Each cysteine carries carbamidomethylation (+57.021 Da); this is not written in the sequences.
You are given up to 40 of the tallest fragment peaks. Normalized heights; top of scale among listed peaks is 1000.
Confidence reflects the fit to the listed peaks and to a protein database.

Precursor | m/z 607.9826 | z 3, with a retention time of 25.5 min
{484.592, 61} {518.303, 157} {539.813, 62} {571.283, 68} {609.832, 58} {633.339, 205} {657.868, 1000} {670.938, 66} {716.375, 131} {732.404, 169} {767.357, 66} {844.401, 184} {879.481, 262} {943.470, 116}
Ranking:
  ASDPHPPAAVFVDKNTR, 90%
Formula: C80H124N24O25 | Calculated monoisotopic mass: 1820.9169 Da | Mass error: +4.9 ppm | Intensity explained: 80% | Cleavages seen: 6 of 16 | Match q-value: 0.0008 | Termini: one end was not made by the enzyme
Peak labels:
  518.303 y4
  633.339 y5
  657.868 y12^2
  732.404 y6
  844.401 b9
  879.481 y7
  943.470 b10

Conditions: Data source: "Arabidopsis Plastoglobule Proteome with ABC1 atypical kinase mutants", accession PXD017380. Derived from Arabidopsis thaliana. Experimental condition: strain: Col-0; time: 2.5 weeks growth; medium: soil, 16 hour photoperiod. Proteins were subjected to digestion with trypsin. The mass spectrometer was Q Exactive.